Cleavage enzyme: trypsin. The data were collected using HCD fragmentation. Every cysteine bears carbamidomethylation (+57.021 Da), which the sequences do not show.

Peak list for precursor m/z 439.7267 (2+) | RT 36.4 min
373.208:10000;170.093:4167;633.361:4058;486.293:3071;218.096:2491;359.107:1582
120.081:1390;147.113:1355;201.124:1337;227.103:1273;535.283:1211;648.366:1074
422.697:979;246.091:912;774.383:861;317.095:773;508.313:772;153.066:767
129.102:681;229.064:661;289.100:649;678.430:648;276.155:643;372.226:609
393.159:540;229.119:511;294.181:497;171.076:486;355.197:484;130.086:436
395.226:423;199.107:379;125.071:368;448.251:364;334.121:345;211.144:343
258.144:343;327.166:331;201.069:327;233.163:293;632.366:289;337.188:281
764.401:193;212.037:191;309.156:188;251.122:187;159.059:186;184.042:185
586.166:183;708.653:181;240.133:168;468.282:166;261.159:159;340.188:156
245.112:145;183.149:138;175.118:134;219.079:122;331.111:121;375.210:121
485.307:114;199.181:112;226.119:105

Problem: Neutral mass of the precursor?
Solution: Mass (neutral) 877.439 Da, computed as (m/z − 1.00728) × 2.

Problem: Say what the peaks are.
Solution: 120.081 imm F; 129.102 y1-H2O+; 130.086 y1-NH3+; 147.113 y1+; 183.149 internal LP-CO; 199.107 internal PQ[Deamidated]-CO; 211.144 internal LP; 218.096 a2+; 227.103 internal PQ[Deamidated]; 229.064 b2-NH3+; 233.163 internal FL-CO; 246.091 b2+; 258.144 y2-H2O+; 261.159 internal FL; 276.155 y2+; 340.188 internal LPQ[Deamidated]; 355.197 y3-H2O+; 373.208 y3+; 393.159 b3+; 468.282 y4-H2O+; 486.293 y4+; 633.361 y5+; 764.401 y6+

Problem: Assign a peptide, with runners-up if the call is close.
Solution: NMFLPQ[Deamidated]K
Posterior probability: 99%

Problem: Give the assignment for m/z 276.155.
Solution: m/z 276.155 is y2+: the last 2 residues (QK), charge 1+.